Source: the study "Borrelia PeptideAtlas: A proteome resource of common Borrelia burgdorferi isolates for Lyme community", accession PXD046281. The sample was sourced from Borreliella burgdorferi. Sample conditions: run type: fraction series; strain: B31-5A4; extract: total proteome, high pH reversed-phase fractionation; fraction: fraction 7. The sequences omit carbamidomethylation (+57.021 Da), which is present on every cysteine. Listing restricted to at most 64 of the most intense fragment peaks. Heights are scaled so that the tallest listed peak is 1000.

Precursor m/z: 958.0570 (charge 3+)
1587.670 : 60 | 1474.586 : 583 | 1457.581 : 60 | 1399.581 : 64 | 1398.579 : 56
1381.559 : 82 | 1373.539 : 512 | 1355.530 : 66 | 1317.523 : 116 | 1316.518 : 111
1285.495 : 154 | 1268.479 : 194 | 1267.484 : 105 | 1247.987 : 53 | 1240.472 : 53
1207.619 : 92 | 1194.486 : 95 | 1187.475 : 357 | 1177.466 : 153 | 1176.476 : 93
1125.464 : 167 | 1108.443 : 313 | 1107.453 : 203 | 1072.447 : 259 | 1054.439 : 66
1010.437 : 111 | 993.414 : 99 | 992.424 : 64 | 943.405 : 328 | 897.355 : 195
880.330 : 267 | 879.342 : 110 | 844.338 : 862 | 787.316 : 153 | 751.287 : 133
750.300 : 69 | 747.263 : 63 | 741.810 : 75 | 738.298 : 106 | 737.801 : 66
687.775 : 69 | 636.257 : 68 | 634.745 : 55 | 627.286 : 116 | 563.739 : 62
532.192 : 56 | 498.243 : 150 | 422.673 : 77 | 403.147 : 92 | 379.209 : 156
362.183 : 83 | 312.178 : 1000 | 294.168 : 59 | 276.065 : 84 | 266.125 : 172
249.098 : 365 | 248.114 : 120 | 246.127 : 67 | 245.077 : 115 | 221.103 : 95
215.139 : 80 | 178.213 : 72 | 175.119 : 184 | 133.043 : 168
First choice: not identified
Measured neutral mass: 2871.149 Da